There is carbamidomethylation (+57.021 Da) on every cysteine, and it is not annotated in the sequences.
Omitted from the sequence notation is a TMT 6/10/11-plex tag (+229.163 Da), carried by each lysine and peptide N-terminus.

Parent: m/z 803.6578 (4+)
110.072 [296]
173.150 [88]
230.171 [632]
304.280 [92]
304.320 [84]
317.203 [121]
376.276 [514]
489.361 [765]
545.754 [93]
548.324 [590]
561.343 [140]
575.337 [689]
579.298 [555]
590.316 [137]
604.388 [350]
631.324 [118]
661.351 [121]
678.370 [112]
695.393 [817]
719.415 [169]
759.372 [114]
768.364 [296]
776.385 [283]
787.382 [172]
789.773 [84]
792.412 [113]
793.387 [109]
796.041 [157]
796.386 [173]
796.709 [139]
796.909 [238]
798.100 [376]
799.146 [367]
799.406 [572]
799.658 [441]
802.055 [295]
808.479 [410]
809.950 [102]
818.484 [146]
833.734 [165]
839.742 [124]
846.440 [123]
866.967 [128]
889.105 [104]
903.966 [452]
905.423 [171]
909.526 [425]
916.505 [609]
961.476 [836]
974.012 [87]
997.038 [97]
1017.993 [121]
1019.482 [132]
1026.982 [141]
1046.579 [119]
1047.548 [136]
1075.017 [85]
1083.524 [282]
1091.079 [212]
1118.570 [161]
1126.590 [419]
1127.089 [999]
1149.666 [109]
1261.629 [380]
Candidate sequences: {"TCVADENAENCDKSIHTLFGDK": "very strong"}
Mods: only the fixed ones
Molecular formula: C127[13C]12H222N33[15N]3O46S2
Monoisotopic mass: 3210.5894 Da
Share of listed intensity explained: 42%
Cleavages seen: 13 of 21
Protein match: Albumin (Alb, P02770)
Position in protein: 76-97
Protein's organism: Rattus norvegicus
Measured neutral mass: 3210.602 Da
Stretches of unproven order: T1-V3, A8-E9, N10-S14, G20-D21
Ions assigned:
y1	376.276
y3	548.324
y4	695.393
y5	808.479
y6	909.526
y7	1046.579
y13^2	997.038
b3	590.316
b4	661.351
b5	776.385
b6	905.423
b7	1019.482
b14^2	1026.982
b15^2	1083.524
b16^3	768.364
b17^3	802.055
b18^3	839.742
y4-NH3	678.370
b15-NH3^2	1075.017
precursor-H2O^4	799.146
precursor-NH3^4	799.406
immonium H	110.072
whole tag	230.171
precursor-NH3^4 isotope	799.658
Likely interfering peptide: SFDVNKPGCEVDDLK/3 at m/z 804.11, with y2 489.361, b3 579.298, y3 604.388, y4 719.415, b5 792.412, y5 818.484, b6 1149.666, y9 1261.629

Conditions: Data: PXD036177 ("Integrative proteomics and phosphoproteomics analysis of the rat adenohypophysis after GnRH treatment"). The sample under study is from Rattus norvegicus. Digest: trypsin. The mass spectrometer used was Q Exactive HF, with HCD as the fragmentation method.